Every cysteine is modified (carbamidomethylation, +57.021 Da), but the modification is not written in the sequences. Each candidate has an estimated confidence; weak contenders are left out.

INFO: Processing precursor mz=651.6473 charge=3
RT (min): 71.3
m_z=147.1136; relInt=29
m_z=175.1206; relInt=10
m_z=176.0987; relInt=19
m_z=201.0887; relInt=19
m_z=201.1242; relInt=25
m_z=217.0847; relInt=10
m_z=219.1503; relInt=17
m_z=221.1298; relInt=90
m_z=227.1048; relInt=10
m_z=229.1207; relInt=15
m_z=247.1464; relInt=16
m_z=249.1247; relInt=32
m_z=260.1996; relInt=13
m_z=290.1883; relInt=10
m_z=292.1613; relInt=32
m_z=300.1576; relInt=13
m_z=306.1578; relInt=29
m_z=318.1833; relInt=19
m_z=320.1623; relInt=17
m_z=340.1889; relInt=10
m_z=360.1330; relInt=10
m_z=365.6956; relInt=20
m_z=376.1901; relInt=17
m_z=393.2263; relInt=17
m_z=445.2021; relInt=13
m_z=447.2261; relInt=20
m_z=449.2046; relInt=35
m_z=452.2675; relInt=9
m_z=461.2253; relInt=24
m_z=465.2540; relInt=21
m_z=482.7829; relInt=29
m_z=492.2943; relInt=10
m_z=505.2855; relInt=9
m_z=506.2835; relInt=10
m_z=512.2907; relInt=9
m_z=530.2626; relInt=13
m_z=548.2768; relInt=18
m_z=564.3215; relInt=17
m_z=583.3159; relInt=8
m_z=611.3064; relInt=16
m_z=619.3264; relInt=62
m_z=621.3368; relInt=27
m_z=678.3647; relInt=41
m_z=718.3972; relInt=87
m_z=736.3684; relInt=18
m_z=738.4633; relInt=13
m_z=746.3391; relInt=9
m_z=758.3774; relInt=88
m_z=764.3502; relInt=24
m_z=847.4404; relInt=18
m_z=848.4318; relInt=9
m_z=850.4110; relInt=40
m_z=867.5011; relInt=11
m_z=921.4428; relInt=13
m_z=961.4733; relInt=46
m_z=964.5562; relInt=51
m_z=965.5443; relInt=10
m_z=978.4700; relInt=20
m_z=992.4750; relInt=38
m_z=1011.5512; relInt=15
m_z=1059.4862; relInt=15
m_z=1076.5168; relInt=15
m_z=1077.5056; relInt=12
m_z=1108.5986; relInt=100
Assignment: TFAEVTDLDNEVNNMLK (confidence 0.99)
Explained intensity: 40%
Backbone bonds with an ion: 13 of 16
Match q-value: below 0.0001
Protein match: Laminin subunit gamma-1 (LAMC1, P11047)
Position in protein: 1450-1466
Taxon: Homo sapiens
Measured neutral mass: 1951.920 Da
Residues the ladder does not order: T1-F2, T6-D7, N14-M15
Assignments:
- 147.11: y1+
- 260.20: y2+
- 505.29: y4+
- 619.33: y5+
- 718.40: y6+
- 847.44: y7+
- 961.47: y8+
- 1076.52: y9+
- 249.12: b2+
- 320.16: b3+
- 449.20: b4+
- 548.28: b5+
- 764.35: b7+
- 992.48: b9+
- 1059.49: y9-NH3+
- 530.26: b5-H2O+
- 746.34: b7-H2O+
- 221.13: a2+
- 300.16: internal AEV
- 360.13: internal NNM
- 447.23: internal FAEV

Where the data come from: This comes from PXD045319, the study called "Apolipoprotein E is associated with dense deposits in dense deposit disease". Sample from Homo sapiens. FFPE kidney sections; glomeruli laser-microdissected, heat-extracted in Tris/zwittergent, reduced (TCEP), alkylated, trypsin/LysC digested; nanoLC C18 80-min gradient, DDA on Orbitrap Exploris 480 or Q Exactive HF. Experimental condition: material: laser-microdissected glomeruli (FFPE kidney biopsy); clinical group: C3 glomerulonephritis. The digesting enzyme was trypsin.